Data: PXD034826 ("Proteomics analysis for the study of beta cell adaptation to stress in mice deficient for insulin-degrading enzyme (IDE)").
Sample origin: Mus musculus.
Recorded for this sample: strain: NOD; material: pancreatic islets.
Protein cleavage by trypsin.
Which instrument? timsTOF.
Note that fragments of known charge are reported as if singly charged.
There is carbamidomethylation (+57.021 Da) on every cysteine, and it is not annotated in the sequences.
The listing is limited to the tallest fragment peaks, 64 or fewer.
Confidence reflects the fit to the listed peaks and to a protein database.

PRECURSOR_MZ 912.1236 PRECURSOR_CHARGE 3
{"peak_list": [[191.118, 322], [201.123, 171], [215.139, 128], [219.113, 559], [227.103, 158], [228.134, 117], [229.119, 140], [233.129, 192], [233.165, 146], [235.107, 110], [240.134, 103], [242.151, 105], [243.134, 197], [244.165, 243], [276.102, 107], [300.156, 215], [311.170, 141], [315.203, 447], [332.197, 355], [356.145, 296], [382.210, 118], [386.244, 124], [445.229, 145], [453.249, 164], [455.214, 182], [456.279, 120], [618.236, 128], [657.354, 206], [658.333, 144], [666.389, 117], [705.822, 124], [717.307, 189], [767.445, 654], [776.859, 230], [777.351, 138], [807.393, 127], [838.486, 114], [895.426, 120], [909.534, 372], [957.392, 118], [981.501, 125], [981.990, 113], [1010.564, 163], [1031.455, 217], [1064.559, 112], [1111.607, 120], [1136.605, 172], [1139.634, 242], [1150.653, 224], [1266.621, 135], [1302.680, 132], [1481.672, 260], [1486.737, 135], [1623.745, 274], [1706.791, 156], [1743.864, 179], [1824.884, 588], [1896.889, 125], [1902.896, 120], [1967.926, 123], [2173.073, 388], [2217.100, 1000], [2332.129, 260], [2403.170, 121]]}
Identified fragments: none
Putative peptide: not identified
Measured neutral mass: 2733.349 Da